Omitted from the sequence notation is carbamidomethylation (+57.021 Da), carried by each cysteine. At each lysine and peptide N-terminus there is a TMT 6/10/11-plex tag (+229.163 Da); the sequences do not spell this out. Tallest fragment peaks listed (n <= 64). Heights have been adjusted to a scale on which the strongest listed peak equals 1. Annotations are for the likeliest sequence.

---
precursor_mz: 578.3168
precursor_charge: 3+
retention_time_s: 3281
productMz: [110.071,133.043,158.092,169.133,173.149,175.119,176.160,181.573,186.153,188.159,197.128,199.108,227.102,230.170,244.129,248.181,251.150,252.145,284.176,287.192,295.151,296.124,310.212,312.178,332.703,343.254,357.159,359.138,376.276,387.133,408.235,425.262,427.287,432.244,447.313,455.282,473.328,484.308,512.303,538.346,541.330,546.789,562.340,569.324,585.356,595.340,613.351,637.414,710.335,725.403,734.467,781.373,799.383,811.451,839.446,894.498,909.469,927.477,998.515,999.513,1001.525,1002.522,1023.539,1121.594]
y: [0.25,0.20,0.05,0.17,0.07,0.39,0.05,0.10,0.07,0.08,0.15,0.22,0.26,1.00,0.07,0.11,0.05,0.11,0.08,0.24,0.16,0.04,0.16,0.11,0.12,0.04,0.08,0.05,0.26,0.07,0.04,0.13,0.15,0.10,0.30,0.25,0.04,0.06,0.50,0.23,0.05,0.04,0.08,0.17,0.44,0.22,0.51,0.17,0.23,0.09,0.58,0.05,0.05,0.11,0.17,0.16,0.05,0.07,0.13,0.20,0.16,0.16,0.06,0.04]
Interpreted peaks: 175.12 -> y1, 312.18 -> y2, 425.26 -> y3, 538.35 -> y4, 637.41 -> y5, 734.47 -> y6, 894.50 -> y7, 1023.54 -> y8, 287.19 -> b1, 455.28 -> b3, 512.30 -> b4, 613.35 -> b5, 839.45 -> b7, 158.09 -> y1-NH3, 295.15 -> y2-NH3, 408.24 -> y3-NH3, 595.34 -> b5-H2O, 427.29 -> a3, 484.31 -> a4, 585.36 -> a5, 811.45 -> a7, 169.13 -> internal PV-CO, 197.13 -> internal PV, 199.11 -> internal TP, 227.10 -> internal PE, 251.15 -> internal IH, 310.21 -> internal PVL, 357.16 -> internal CPV, 387.13 -> internal PEC, 110.07 -> H immonium, 133.04 -> C(cam) immonium, 230.17 -> intact tag
Match: GPAGTPECPVLIHR
Confidence: 0.99
Modifications: only the fixed ones
Chemical formula: C73[13C]4H126N21[15N]O21S
Explained intensity: 69%
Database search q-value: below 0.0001
From protein: Threonine--tRNA ligase, mitochondrial (Tars2, Q3UQ84)
Position in protein: 578-591

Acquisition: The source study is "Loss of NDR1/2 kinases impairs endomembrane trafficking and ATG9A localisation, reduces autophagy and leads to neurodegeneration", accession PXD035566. Organism of origin: Mus musculus. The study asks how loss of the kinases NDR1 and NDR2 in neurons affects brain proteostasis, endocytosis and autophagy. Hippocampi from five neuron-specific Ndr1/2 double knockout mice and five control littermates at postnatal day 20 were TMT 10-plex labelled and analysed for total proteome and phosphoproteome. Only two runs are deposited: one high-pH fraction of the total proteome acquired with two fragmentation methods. Sample conditions: strain: C57BL/6J background; material: hippocampus; time: postnatal day 20; extract: total proteome (phospho-enrichment flow-through), high-pH reversed-phase fraction; tmt mix: 5 control and 5 Ndr1/2 double knockout hippocampi; fraction: high-pH fraction 4. The digest was prepared with trypsin. Spectra from Orbitrap Eclipse, fragmentation method HCD.